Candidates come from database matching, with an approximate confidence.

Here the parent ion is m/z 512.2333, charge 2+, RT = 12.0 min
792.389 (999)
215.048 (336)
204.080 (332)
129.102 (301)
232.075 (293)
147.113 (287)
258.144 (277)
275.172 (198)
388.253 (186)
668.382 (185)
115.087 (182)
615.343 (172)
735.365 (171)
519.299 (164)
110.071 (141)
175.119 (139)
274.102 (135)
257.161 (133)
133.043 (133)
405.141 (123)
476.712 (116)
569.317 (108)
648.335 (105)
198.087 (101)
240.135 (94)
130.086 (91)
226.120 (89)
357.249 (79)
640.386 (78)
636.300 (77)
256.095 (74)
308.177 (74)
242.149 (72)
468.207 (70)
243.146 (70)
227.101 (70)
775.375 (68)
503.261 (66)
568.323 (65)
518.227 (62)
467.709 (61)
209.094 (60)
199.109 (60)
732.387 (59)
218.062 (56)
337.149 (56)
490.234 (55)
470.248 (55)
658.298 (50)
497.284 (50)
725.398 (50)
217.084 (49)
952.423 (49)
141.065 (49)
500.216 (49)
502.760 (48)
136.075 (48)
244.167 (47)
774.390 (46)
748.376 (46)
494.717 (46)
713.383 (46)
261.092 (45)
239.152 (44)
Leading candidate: AC(+57.02)GSEMLQK
How sure: 0.99
Elemental formula: C40H70N12O15S2; Theoretical neutral mass: 1022.4525 Da; Share of listed intensity explained: 58%; Precursor neutral mass: 1022.452 Da; Stretches of unproven order: none
Matched peaks: 147.113 = y1+; 275.172 = y2+; 388.253 = y3+; 519.299 = y4+; 648.335 = y5+; 735.365 = y6+; 792.389 = y7+; 952.423 = y8+; 476.712 = y8++; 232.075 = b2+; 129.102 = y1-H2O+; 130.086 = y1-NH3+; 257.161 = y2-H2O+; 258.144 = y2-NH3+; 774.390 = y7-H2O+; 775.375 = y7-NH3+; 467.709 = y8-H2O++; 468.207 = y8-NH3++; 204.080 = a2+; 242.149 = internal LQ; 261.092 = internal EM; 274.102 = internal GSE; 405.141 = internal GSEM; 133.043 = C(cam) immonium

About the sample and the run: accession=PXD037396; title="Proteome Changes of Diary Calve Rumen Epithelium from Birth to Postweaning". Biological source: Bos taurus. Sample conditions: strain: Holstein; material: rumen epithelium. For digestion, trypsin was used. The measurements used Q Exactive HF as the mass spectrometer and HCD for fragmentation.